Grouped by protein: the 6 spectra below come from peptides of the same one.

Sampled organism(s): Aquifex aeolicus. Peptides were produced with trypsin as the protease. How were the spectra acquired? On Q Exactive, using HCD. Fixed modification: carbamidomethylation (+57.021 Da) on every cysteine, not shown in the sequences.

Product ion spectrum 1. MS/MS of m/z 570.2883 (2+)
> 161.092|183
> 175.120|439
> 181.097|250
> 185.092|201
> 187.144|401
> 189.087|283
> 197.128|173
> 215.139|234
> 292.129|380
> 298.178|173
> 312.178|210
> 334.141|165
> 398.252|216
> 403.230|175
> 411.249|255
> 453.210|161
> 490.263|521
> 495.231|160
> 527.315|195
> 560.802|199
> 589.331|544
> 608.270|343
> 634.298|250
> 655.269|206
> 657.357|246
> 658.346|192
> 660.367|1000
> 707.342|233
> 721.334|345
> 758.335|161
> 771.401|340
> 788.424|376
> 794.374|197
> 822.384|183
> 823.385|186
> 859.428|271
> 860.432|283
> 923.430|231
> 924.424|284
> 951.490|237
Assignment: STYQAVSGAGAK - 99%
Peaks accounted for:
403.230	y(5)
490.263	y(6) +S
589.331	y(7) +V
660.367	y(8) +A
788.424	y(9) +Q
951.490	y(10) +Y
189.087	b(2) +ST
794.374	b(8)
771.401	y(9)-17
334.141	b(3)-18
161.092	a(2)

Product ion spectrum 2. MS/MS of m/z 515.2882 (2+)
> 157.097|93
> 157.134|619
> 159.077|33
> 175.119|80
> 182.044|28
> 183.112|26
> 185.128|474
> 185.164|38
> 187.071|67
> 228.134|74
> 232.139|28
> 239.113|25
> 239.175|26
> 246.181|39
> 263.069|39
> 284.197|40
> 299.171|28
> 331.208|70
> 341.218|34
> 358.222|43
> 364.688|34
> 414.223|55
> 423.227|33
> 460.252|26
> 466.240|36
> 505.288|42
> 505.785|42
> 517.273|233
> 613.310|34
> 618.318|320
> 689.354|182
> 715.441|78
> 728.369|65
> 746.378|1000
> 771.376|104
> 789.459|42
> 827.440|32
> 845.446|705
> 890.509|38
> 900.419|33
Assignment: AIVGATGEVGR - 99%
Peaks accounted for:
175.119	y(1) +R
232.139	y(2) +G
331.208	y(3) +V
460.252	y(4) +E
517.273	y(5) +G
618.318	y(6) +T
689.354	y(7) +A
746.378	y(8) +G
845.446	y(9) +V
423.227	y(9)(2+)
185.128	b(2) +AI
284.197	b(3) +V
341.218	b(4) +G
728.369	y(8)-18
364.688	y(8)-18(2+)
827.440	y(9)-18
414.223	y(9)-18(2+)
157.134	a(2)
157.097	internal-VG
159.077	internal-TG
187.071	internal-GE
228.134	internal-VGA

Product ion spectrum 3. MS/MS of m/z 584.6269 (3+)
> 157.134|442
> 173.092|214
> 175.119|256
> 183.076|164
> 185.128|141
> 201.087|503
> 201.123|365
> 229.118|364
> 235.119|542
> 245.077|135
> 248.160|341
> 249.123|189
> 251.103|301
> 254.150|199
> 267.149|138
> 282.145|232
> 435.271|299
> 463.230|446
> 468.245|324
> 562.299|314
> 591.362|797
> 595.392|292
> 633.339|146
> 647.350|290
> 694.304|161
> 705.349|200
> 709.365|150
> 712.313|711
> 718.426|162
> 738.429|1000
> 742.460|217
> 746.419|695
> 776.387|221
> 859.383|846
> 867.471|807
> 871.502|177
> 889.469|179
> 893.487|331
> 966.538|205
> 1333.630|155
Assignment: ALPHIDVFFEDGYTK - 99%
Peaks accounted for:
248.160	y(2) +TK
468.245	y(4) +GY
712.313	y(6) +ED
859.383	y(7) +F
1333.630	y(11)
185.128	b(2) +AL
647.350	b(6)
746.419	b(7) +V
893.487	b(8) +F
694.304	y(6)-18
157.134	a(2)
718.426	a(7)
463.230	internal-PHID
562.299	internal-PHIDV
709.365	internal-PHIDVF

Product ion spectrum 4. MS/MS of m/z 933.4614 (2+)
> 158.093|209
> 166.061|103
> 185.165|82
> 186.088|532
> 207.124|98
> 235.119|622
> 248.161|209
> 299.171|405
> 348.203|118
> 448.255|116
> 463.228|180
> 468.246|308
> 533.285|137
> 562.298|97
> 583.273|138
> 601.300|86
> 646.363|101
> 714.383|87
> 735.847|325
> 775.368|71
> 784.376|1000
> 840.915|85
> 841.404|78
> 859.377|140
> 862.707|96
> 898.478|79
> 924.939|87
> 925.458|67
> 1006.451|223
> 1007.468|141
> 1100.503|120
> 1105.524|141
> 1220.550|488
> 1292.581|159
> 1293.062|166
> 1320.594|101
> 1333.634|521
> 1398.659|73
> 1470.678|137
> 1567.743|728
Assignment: NALPHIDVFFEDGYTK - 99%
Peaks accounted for:
248.161	y(2) +TK
468.246	y(4) +GY
583.273	y(5) +D
859.377	y(7) +FE
1006.451	y(8) +F
1105.524	y(9) +V
1220.550	y(10) +D
1333.634	y(11) +I
1470.678	y(12) +H
735.847	y(12)(2+)
1567.743	y(13) +P
784.376	y(13)(2+)
840.915	y(14)(2+) +L
186.088	b(2) +NA
299.171	b(3) +L
533.285	b(5) +PH
646.363	b(6) +I
1398.659	b(12)
775.368	y(13)-18(2+)
158.093	a(2)
924.939	p-17(2+)
207.124	internal-PH-28
235.119	internal-PH
348.203	internal-LPH
463.228	internal-PHID
562.298	internal-PHIDV

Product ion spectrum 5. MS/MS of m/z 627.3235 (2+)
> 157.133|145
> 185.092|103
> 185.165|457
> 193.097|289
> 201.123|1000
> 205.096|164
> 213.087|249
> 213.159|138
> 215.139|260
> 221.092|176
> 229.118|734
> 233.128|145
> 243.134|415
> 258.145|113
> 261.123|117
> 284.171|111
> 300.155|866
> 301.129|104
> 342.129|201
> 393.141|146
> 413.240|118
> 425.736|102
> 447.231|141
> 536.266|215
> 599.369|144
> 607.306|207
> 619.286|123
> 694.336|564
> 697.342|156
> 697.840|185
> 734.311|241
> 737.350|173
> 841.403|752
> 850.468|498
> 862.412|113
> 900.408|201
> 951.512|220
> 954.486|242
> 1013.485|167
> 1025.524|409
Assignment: DIALFSAGGSTSK - 99%
Peaks accounted for:
536.266	y(6)
607.306	y(7) +A
694.336	y(8) +S
841.403	y(9) +F
954.486	y(10) +L
1025.524	y(11) +A
229.118	b(2) +DI
300.155	b(3) +A
413.240	b(4) +L
201.123	a(2)

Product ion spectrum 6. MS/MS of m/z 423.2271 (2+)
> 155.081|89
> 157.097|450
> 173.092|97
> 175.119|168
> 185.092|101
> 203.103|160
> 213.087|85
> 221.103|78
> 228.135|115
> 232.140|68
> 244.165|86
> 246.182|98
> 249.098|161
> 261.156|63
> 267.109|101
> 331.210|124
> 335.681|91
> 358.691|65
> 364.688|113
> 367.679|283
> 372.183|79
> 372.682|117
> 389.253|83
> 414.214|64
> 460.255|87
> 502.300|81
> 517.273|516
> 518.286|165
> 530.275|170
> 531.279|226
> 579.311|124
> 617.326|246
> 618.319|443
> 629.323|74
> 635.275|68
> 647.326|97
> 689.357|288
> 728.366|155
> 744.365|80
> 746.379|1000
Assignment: VGATGEVGR - 99%
Peaks accounted for:
175.119	y(1) +R
232.140	y(2) +G
331.210	y(3) +V
460.255	y(4) +E
517.273	y(5) +G
618.319	y(6) +T
689.357	y(7) +A
746.379	y(8) +G
157.097	b(2) +VG
228.135	b(3) +A
728.366	y(8)-18
364.688	y(8)-18(2+)
155.081	internal-AT-18
173.092	internal-AT

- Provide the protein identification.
  Aspartate-semialdehyde dehydrogenase (asd, O67716).

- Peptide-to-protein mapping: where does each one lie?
  AIVGATGEVGR (6-16), VGATGEVGR (8-16), DIALFSAGGSTSK (67-79), STYQAVSGAGAK (155-166), NALPHIDVFFEDGYTK (197-212), ALPHIDVFFEDGYTK (198-212).

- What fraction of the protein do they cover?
  The protein has 340 residues and they cover 52 of them (15%).